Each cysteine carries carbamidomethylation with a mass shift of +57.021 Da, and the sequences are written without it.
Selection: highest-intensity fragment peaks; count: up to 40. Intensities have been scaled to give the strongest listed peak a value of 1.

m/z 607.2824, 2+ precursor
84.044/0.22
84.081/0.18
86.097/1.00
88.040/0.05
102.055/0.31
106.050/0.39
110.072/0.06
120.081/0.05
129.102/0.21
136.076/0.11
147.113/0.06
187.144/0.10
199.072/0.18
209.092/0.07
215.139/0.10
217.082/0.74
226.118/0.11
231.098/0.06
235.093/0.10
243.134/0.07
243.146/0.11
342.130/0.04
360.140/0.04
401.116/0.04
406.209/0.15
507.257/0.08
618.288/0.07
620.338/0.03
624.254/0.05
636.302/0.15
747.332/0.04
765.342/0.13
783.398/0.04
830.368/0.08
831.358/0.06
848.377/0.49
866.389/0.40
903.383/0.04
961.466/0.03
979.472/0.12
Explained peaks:
m/z 106.050: y1 +S
m/z 235.093: y2 +E
m/z 243.146: b2 +NK
m/z 406.209: b3 +Y
m/z 507.257: b4 +T
m/z 636.302: b5 +E
m/z 765.342: b6 +E
m/z 866.389: b7 +T
m/z 979.472: b8 +I
m/z 88.040: y1-H2O
m/z 217.082: y2-H2O
m/z 226.118: b2-NH3
m/z 618.288: b5-H2O
m/z 747.332: b6-H2O
m/z 848.377: b7-H2O
m/z 961.466: b8-H2O
m/z 187.144: internal TI-CO
m/z 215.139: internal TI
m/z 231.098: internal TE
m/z 243.134: internal IE
m/z 342.130: internal TEE-H2O
m/z 360.140: internal TEE
m/z 84.044: imm E-H2O
m/z 84.081: imm K-NH3
m/z 86.097: imm L/I
m/z 102.055: imm E
m/z 136.076: imm Y
First choice: NKYTEETIES - 0.99
Elemental formula: C51H80N12O22
Calculated monoisotopic mass: 1212.5510 Da
Precursor error: -0.6 ppm
Bond coverage: 8 of 9
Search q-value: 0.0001
Observed mass: 1212.550 Da

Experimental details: Sample: Schistosoma mansoni. Recorded for this sample: material: esophageal fragment; time: adult, 45 days after mouse infection. Digest: trypsin.